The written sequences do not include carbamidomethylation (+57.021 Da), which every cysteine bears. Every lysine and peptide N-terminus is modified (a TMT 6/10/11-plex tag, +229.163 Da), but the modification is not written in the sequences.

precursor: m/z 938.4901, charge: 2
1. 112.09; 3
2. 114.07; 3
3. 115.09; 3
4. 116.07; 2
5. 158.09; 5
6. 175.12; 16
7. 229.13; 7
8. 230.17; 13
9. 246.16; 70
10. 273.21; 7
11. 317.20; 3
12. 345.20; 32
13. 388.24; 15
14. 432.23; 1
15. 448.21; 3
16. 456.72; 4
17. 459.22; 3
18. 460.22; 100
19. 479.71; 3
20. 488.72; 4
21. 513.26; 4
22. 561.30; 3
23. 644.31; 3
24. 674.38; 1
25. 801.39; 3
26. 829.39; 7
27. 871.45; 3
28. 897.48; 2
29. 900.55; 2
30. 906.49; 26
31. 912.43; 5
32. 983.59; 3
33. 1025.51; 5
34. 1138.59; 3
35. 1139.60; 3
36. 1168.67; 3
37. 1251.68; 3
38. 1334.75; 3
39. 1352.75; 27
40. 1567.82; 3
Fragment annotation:
112.09	immonium R-NH3
158.09	y1-NH3
175.12	y1
229.13	y2-NH3
230.17	cleaved tag
246.16	y2
317.20	a1
345.20	b1
432.23	a2
448.21	y4
460.22	b2
561.30	y5
644.31	b4
674.38	y6
801.39	a6
829.39	b6
900.55	y8
906.49	precursor-CH4SO(2+)
912.43	b7-CH4SO
983.59	y9-CH4SO
1025.51	b8-CH4SO
1138.59	b9-CH4SO
1139.60	b9-CH4SO isotope
1168.67	y11-CH4SO
1251.68	b10-CH4SO
1352.75	y13-CH4SO
Candidate peptides:
- DDPSGQM[+15.9949]LLLLSDAR, probability 99%
Chemical formula: C76[13C]4H135N20[15N]O28S
Monoisotopic mass: 1874.9611 Da
Mass error: +2.4 ppm
Backbone bonds with an ion: 10 of 14
Protein match: Plectin (Plec, Q9QXS1)
Position in protein: 4011-4025
Precursor neutral mass: 1874.966 Da

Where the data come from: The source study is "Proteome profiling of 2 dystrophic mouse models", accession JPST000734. The sample material stems from Mus musculus. Conditions of this sample: strain: C57BL/6 background; material: tibialis anterior muscle; health: mixed: healthy and Duchenne muscular dystrophy models; time: 80 weeks of age; multiplexed genotypes: wild type, mdx, mdx52 (3 mice each); fraction: IEF fraction 03. The sample was digested using trypsin. For these measurements the instrument was Q Exactive and fragmentation was done by HCD.